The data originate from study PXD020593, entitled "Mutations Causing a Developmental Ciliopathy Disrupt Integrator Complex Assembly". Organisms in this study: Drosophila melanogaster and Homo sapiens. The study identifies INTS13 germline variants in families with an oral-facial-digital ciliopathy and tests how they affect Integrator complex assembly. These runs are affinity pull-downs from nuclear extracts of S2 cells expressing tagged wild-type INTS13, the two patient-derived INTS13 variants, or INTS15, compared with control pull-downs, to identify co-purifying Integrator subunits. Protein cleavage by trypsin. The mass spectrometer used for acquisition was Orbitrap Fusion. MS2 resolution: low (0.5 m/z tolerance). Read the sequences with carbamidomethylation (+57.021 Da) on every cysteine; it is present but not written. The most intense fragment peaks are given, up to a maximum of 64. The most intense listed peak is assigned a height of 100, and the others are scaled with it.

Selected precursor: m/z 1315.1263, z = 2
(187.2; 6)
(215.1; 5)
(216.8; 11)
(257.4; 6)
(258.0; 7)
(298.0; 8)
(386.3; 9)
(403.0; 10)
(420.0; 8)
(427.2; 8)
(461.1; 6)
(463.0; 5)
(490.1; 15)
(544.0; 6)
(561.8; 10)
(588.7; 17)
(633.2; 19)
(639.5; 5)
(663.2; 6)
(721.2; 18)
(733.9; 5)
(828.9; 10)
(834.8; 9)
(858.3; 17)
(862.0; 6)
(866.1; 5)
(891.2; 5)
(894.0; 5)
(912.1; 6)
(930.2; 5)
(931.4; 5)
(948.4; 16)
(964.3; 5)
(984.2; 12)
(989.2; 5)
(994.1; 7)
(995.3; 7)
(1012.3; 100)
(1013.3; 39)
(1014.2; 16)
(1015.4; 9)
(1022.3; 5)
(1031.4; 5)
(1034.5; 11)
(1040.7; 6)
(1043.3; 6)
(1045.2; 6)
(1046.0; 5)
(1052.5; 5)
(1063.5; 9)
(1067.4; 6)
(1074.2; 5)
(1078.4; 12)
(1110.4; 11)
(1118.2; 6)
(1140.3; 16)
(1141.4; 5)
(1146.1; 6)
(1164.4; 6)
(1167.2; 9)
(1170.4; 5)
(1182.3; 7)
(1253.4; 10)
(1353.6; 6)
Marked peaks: b2 (216.8); y2-17 (258.0); y3 (403.0); b5-18 (544.0); b5 (561.8); y5 (633.2); b7 (733.9); y7 (858.3); y17(2+) (948.4); y9-18 (994.1); y9-17 (995.3); y9 (1012.3); y9 iso1 (1013.3); y19(2+) (1034.5); b10-18 (1045.2); b10-18 iso1 (1046.0); y20(2+) (1078.4); y10 (1140.3); y10 iso1 (1141.4); b11-18 (1146.1); b11 (1164.4); y11 (1253.4)
ID: DTEESGDDDVTIVLKPGPQTEQQK
Assignment confidence: 99%
Modified residues: none
Calculated mass: 2628.2402 Da
Precursor error: -0.8 ppm
Share of listed intensity explained: 51%
Backbone bonds with an ion: 11 of 23
Source protein: Integrator complex subunit 14 (IntS14, Q9VPY0)
Species: Drosophila melanogaster